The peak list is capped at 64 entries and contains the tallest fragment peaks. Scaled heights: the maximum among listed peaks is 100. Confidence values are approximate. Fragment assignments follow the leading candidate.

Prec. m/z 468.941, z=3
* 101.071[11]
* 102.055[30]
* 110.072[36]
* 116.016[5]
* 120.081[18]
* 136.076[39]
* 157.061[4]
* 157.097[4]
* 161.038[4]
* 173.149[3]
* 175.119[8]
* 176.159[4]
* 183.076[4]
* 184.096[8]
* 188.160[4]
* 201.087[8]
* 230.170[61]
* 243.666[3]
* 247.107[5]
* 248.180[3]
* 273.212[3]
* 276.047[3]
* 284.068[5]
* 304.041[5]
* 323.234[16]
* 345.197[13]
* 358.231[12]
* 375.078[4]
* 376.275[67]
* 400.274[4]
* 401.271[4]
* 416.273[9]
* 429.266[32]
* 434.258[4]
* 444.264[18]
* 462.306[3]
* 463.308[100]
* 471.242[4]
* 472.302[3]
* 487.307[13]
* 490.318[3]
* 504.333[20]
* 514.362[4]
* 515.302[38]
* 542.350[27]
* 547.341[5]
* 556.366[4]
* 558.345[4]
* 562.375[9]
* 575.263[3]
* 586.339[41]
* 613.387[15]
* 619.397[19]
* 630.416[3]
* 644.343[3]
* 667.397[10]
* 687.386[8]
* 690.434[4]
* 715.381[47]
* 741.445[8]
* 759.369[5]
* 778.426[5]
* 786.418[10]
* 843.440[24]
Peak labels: 376.28 is y1 +K[+229.1629] | 463.31 is y2 +S | 562.38 is y3 +V | 619.40 is y4 +G | 690.43 is y5 +A | 345.20 is b1 +[+229.1629]-D | 444.26 is b2 +V | 515.30 is b3 +A | 586.34 is b4 +A | 715.38 is b5 +E | 786.42 is b6 +A | 843.44 is b7 +G | 416.27 is a2 | 487.31 is a3 | 558.35 is a4 | 687.39 is a5 | 157.10 is int. GV | 183.08 is int. AE-18 | 201.09 is int. AE | 102.06 is imm. E | 230.17 is whole tag
Top candidate: [+229.1629]-DVAAEAGVSK[+229.1629]
Posterior probability: 0.99
PTMs: a TMT 6/10/11-plex tag on the N-terminus and a TMT 6/10/11-plex tag on K10; Chemical formula: C55[13C]8H107N13[15N]2O20; Cleavages seen: 9 of 9; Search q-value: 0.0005; Taxon: Canis lupus; Observed mass: 1403.801 Da; Residues whose order the peaks leave open: none

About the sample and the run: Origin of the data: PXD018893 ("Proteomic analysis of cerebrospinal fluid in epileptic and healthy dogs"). Species sampled: Canis lupus familiaris. Sample details: material: cerebrospinal fluid. Protease used: trypsin. Measurements were performed with Q Exactive Plus as the instrument.